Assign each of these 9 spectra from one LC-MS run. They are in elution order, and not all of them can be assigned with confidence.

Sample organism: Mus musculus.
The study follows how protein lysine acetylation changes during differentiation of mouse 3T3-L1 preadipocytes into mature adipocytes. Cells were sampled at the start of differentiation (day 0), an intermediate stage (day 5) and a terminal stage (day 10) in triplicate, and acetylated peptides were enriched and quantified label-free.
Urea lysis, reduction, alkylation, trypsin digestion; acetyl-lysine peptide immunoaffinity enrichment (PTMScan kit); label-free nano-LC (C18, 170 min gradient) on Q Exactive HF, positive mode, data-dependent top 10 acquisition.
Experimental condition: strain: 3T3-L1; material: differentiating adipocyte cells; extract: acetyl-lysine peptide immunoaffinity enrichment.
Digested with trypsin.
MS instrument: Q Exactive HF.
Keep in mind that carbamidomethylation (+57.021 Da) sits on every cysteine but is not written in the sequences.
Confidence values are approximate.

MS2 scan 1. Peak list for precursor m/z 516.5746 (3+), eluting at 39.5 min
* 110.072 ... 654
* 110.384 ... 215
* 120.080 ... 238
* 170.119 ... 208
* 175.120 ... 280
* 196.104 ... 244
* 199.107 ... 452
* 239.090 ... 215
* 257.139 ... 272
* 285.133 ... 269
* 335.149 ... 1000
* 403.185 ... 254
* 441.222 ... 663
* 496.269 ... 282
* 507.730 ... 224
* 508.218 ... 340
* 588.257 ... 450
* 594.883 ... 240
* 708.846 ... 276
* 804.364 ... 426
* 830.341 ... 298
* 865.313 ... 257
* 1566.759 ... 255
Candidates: {"HFVGM(+15.99)LPEK(+42.01)DCR with an M+1 precursor": "low, 50%"}
Neutral mass: 1546.702 Da (M+1 peak)
Fragment ions: 175.120 [y1], 335.149 [y2], 285.133 [b2], 441.222 [b4], 588.257 [b5], 257.139 [a2], 110.072 [imm(H)], 120.080 [imm(F)]

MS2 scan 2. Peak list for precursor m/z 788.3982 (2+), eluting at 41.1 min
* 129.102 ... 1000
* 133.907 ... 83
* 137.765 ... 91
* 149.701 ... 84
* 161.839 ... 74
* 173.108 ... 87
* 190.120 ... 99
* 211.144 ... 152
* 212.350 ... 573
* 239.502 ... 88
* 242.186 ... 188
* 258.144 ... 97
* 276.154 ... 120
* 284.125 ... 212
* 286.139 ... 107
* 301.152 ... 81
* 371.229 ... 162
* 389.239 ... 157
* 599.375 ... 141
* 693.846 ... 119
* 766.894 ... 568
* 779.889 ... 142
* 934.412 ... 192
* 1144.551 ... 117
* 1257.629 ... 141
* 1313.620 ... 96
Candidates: {"LKECCDK(+42.01)PLLEK with an M+1 precursor": "moderate, 80%"}
Neutral mass: 1574.782 Da (M+1 peak)
Fragment ions: 276.154 [y2], 389.239 [y3], 599.375 [y5], 242.186 [b2], 371.229 [b3], 129.102 [y1-H2O], 258.144 [y2-H2O]

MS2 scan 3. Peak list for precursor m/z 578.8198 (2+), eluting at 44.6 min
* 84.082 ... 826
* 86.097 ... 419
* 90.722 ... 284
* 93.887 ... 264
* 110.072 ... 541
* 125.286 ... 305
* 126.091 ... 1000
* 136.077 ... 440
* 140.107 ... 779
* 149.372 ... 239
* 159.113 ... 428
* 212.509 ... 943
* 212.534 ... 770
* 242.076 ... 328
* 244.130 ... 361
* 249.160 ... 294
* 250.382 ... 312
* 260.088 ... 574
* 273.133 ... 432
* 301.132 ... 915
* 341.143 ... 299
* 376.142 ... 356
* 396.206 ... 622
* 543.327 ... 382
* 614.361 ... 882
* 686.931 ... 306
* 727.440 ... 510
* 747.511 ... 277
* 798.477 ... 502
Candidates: {"DGSVAIASK(+56.03)PR": "high, 90%"}
Monoisotopic mass: 1155.6248 Da
Neutral mass: 1155.625 Da
Fragment ions: 543.327 [y4], 614.361 [y5], 727.440 [y6], 798.477 [y7], 260.088 [b3], 242.076 [b3-H2O], 341.143 [b4-H2O], 244.130 [internal GSV], 86.097 [imm(L/I)]

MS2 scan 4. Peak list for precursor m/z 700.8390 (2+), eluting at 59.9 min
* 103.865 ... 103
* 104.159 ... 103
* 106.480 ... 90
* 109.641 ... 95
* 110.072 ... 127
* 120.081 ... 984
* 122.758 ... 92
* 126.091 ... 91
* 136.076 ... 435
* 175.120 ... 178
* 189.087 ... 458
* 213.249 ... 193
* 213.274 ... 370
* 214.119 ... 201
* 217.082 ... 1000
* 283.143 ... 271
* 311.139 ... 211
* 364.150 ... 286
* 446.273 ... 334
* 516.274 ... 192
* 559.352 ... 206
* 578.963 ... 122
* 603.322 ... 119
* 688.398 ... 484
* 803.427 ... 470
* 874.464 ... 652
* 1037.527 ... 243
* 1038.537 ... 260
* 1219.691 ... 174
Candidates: {"SEFYADEISK(+56.03)R": "high, 90%"}
Monoisotopic mass: 1399.6620 Da
Neutral mass: 1399.663 Da
Fragment ions: 175.120 [y1], 446.273 [y3], 559.352 [y4], 688.398 [y5], 803.427 [y6], 874.464 [y7], 1037.527 [y8], 217.082 [b2], 364.150 [b3], 189.087 [a2], 283.143 [internal FY-CO], 311.139 [internal FY], 120.081 [imm(F)], 136.076 [imm(Y)], 1038.537 [y8 M+1]

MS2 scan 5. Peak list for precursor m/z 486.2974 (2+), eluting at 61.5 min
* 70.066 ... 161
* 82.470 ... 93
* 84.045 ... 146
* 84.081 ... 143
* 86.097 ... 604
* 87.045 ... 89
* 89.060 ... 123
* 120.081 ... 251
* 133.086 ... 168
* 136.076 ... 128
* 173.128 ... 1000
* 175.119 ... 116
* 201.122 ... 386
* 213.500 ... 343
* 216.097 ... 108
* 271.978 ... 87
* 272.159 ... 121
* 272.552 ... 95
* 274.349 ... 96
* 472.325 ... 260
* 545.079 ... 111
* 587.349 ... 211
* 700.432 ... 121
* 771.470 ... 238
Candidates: {"SLALDLK(+56.03)R": "high, 90%"}
Monoisotopic mass: 970.5811 Da
Neutral mass: 970.580 Da
Fragment ions: 175.119 [y1], 472.325 [y3], 587.349 [y4], 700.432 [y5], 771.470 [y6], 201.122 [b2], 272.159 [b3], 173.128 [a2], 86.097 [imm(L/I)]

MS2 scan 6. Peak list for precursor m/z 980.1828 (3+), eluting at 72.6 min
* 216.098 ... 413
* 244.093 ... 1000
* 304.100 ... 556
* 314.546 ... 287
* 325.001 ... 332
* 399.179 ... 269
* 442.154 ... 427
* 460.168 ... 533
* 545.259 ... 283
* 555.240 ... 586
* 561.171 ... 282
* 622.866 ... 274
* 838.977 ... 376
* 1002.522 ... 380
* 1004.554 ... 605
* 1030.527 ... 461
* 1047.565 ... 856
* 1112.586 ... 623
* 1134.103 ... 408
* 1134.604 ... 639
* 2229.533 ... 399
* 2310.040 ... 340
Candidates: {"NEESLVFVQTDK(+43.01)PIYKPEQTVKFR": "very low, 20%", "NEESLVFVQTDKPIYK(+43.01)PEQTVKFR": "very low, 10%", "NEESLVFVQTDKPIYKPEQTVK(+43.01)FR": "very low, 10%"}
Localization is not certain.
Neutral mass: 2937.527 Da
Fragment ions (best match): 1004.554 [y8], 838.977 [y13++], 1134.103 [y18++], 244.093 [b2], 460.168 [b4], 1002.522 [y16-NH3++], 442.154 [b4-H2O], 555.240 [b5-H2O], 216.098 [a2], 1134.604 [y18++ M+1]

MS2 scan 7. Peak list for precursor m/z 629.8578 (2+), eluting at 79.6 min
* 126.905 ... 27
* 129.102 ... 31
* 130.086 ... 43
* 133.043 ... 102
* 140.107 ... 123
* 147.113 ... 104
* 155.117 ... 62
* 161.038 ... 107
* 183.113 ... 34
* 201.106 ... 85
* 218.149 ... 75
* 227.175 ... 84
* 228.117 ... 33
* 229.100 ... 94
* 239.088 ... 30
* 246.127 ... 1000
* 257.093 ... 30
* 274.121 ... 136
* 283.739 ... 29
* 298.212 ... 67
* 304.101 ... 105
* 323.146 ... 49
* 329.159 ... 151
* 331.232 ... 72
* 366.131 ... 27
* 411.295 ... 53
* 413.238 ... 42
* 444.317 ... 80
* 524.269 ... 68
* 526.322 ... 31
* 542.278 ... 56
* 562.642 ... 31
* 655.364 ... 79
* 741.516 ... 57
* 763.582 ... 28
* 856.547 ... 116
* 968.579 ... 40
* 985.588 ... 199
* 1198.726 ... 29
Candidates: {"CIEDLK(+56.03)LLAK": "high, 90%"}
Monoisotopic mass: 1257.7003 Da
Neutral mass: 1257.701 Da
Fragment ions: 147.113 [y1], 218.149 [y2], 331.232 [y3], 444.317 [y4], 741.516 [y6], 856.547 [y7], 985.588 [y8], 274.121 [b2], 129.102 [y1-H2O], 130.086 [y1-NH3], 133.043 [a1], 246.127 [a2], 227.175 [internal LL], 298.212 [internal LK(+56.03)], 411.295 [internal LK(+56.03)L], 413.238 [internal DLK(+56.03)], 526.322 [internal DLK(+56.03)L], 542.278 [internal EDLK(+56.03)]

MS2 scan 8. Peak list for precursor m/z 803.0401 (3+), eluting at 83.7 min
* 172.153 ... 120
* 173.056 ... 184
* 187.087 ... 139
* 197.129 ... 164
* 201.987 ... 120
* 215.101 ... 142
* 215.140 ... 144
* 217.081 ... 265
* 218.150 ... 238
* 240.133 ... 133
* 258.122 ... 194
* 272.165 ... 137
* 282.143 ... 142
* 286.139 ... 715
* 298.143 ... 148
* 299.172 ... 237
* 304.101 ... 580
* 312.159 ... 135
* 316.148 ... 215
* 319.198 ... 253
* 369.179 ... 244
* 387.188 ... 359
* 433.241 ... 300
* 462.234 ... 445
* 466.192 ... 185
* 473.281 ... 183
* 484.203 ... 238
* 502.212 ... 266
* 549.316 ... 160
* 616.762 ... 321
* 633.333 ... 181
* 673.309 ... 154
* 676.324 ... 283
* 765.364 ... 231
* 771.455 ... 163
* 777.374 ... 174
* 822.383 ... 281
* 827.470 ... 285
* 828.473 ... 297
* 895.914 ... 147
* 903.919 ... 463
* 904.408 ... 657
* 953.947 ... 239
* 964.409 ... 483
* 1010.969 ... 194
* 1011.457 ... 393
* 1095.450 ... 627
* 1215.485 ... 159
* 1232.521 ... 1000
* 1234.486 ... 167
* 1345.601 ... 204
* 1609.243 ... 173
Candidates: {"DGLTDVYNK(+56.03)IHMGNCAENTAK": "high, 90%"}
Monoisotopic mass: 2406.0944 Da
Neutral mass: 2406.098 Da
Fragment ions: 218.150 [y2], 319.198 [y3], 433.241 [y4], 964.409 [y9], 1095.450 [y10], 1232.521 [y11], 616.762 [y11++], 1345.601 [y12], 673.309 [y12++], 765.364 [y13++], 822.383 [y14++], 903.919 [y15++], 1010.969 [y17++], 173.056 [b2], 286.139 [b3], 387.188 [b4], 502.212 [b5], 1215.485 [y11-NH3], 369.179 [b4-H2O], 484.203 [b5-H2O], 197.129 [internal LT-H2O], 215.101 [internal DV], 215.140 [internal LT], 217.081 [internal TD], 299.172 [internal NK(+56.03)], 316.148 [internal TDV], 462.234 [internal YNK(+56.03)], 549.316 [internal NK(+56.03)IH]

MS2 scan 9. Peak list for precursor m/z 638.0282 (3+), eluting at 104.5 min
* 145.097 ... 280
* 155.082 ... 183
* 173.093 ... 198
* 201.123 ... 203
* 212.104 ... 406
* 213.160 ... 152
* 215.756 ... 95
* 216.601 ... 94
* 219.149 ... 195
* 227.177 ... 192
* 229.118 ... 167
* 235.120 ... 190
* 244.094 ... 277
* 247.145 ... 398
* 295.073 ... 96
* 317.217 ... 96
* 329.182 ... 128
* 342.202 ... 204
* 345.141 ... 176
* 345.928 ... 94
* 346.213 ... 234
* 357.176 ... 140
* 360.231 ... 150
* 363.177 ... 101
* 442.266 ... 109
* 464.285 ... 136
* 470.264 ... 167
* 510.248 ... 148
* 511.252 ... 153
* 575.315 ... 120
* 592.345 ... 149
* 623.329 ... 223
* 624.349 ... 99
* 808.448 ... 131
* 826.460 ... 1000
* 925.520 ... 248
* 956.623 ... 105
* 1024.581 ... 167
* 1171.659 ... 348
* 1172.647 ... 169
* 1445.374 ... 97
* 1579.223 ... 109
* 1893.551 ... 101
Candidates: {"ATGADILVFVVPHQFIGK": "high, 90%"}
Monoisotopic mass: 1911.0618 Da
Neutral mass: 1911.063 Da
Fragment ions: 317.217 [y3], 464.285 [y4], 592.345 [y5], 826.460 [y7], 925.520 [y8], 1024.581 [y9], 1171.659 [y10], 173.093 [b2], 575.315 [y5-NH3], 155.082 [b2-H2O], 212.104 [b3-H2O], 511.252 [b6-H2O], 145.097 [a2], 201.123 [internal DI-CO], 213.160 [internal LV], 219.149 [internal VF-CO], 227.177 [internal IL], 229.118 [internal DI], 235.120 [internal PH], 244.094 [internal GAD], 247.145 [internal VF], 342.202 [internal DIL], 345.141 [internal TGAD], 346.213 [internal VFV], 357.176 [internal GADI], 363.177 [internal PHQ], 510.248 [internal PHQF], 623.329 [internal PHQFI]